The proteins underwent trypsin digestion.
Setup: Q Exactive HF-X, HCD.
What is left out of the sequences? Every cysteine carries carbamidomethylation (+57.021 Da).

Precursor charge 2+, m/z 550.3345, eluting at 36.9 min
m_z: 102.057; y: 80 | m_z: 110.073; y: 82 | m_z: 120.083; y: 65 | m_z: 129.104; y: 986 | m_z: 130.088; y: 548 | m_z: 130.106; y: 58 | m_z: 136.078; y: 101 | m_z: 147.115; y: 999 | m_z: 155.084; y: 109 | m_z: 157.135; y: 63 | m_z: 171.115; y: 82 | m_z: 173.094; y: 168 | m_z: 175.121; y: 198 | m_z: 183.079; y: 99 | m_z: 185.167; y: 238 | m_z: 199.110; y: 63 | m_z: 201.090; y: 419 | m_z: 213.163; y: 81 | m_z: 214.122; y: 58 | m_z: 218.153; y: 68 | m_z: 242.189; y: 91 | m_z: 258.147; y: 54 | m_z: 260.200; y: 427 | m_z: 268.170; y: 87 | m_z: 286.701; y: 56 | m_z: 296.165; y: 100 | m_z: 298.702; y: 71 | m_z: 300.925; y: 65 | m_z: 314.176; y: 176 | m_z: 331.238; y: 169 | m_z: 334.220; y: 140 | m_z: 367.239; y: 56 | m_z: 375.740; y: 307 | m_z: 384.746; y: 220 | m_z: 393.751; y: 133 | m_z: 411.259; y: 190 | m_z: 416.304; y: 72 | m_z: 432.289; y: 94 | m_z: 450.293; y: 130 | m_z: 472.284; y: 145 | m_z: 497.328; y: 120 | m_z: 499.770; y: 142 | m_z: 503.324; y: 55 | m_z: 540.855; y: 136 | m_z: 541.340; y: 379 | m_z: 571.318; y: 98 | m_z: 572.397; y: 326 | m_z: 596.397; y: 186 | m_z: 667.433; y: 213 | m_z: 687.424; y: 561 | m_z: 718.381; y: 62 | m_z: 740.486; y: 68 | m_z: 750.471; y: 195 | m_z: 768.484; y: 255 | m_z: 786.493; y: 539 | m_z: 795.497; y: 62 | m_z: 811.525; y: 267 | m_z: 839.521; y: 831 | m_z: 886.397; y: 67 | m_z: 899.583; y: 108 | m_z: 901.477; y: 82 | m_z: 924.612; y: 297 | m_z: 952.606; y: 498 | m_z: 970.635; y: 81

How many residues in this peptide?
10 residues long.

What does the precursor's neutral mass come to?
In daltons, 1098.654, from (m/z − 1.00728) × 2.

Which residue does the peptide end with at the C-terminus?
R (arginine).

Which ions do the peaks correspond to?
{"y1 +R": 175.121, "y3 +IK": 416.304, "y5 +GV": 572.397, "y5 2+": 286.701, "y6 +D": 687.424, "y7 +V": 786.493, "y7 2+": 393.751, "y8 +I": 899.583, "y8 2+": 450.293, "b2 +EA": 201.090, "b3 +I": 314.176, "y7-H2O": 768.484, "y7-H2O 2+": 384.746, "y9-H2O": 952.606, "b2-H2O": 183.079, "b3-H2O": 296.165, "a1": 102.057, "a2": 173.094}

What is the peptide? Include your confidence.
  EAIVDGVIKR (99%)

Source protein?
TetR/AcrR family transcriptional regulator (CKN69_05450, A0A5F0N1D6, Carnobacterium divergens), residues 55 to 64; the same sequence is also encoded elsewhere (other genes: 1).